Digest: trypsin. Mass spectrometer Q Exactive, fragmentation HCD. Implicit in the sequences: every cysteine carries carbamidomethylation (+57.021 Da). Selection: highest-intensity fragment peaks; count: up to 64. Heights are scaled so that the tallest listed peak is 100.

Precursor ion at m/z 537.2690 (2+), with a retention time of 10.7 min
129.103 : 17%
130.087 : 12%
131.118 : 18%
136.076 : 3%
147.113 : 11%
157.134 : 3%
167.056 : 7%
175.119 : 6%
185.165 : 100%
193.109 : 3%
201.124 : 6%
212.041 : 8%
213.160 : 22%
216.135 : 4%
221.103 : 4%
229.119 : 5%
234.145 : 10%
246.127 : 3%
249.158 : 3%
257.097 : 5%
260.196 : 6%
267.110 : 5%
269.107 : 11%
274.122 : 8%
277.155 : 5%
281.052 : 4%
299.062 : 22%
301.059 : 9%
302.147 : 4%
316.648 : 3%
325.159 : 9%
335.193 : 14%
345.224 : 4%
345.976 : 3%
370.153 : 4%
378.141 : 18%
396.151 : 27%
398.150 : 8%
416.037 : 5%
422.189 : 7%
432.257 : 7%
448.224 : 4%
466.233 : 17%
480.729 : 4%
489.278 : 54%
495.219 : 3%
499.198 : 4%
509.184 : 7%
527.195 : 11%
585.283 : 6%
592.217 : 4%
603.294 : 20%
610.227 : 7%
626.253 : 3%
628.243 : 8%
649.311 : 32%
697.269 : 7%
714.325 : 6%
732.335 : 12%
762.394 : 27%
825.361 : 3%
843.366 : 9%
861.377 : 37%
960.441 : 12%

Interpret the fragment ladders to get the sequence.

The neutral mass is 1072.523 Da for the 2+ precursor at m/z 537.2690.

y ions in order from the C-terminus, measured from water plus a proton (19.018):
y1 147.113: +128.095 = K
y2 234.145: +87.032 = S
y3 335.193: +101.048 = T
y4 466.233: +131.040 = M
y5 603.294: +137.061 = H
y6 732.335: +129.041 = E
y7 861.377: +129.042 = E
y8 960.441: +99.064 = V
Delta mass, final y ion to intact peptide (MH+): 113.09 = L/I

LVEEHMTSK matches; calculated mass 1072.522 Da. The mass differences alone cannot distinguish L from I.

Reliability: high, 99%
Annotation: y1-H2O (129.103), y1-NH3 (130.087), y1 (147.113), a2 (185.165), int. VE-CO (201.124), b2 (213.160), y2-H2O (216.135), int. VE (229.119), y2 (234.145), int. EH (267.110), int. HM (269.107), y5²⁺ (302.147), y3 (335.193), int. HMT (370.153), int. EEH-H2O (378.141), int. EEH (396.151), int. EHM (398.150), y7-H2O²⁺ (422.189), y4-H2O (448.224), y4 (466.233), y8²⁺ (480.729), int. VEEH (495.219), int. EHMT (499.198), int. EEHM (527.195), y5-H2O (585.283), y5 (603.294), y6-H2O (714.325), y6 (732.335), y7-H2O (843.366), y7 (861.377), y8 (960.441)